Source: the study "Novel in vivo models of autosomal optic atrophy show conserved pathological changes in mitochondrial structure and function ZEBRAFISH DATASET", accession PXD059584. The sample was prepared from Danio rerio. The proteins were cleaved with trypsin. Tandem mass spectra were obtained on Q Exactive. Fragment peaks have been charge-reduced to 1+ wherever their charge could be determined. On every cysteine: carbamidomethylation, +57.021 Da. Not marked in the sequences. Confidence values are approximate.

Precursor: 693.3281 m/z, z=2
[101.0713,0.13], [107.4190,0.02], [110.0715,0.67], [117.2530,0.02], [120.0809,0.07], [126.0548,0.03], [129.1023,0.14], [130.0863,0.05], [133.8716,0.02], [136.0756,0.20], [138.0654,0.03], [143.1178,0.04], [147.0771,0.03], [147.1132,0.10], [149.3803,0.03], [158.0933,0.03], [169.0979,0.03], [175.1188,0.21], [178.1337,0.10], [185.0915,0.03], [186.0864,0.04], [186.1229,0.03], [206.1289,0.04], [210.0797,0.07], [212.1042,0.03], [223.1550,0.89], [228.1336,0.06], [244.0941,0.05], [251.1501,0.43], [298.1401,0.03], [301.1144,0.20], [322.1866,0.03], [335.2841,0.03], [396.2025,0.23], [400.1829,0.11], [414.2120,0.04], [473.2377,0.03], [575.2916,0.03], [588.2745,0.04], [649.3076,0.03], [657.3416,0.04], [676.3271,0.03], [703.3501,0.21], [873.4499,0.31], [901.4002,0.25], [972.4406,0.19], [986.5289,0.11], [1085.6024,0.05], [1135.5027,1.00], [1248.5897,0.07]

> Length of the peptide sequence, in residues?
A total of 11 residues.

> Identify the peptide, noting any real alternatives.
HIYAPSEYSYR (confident)

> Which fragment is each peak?
1135.5027 -> y9+; 223.1550 -> a2+; 110.0715 -> Imm-H; 251.1501 -> b2+; 901.4002 -> y7+; 396.2025 -> b3-H2O+; 175.1188 -> y1+; 136.0756 -> Imm-Y; 972.4406 -> y8+; 1248.5897 -> y10+; 414.2120 -> b3+; 588.2745 -> y4+; 169.0979 -> internal-AP; 158.0933 -> y1-NH3+; 185.0915 -> internal-PS

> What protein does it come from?
ATPase H+ transporting accessory protein 1a precursor (atp6ap1a, F1R9A7), residues 355 to 365.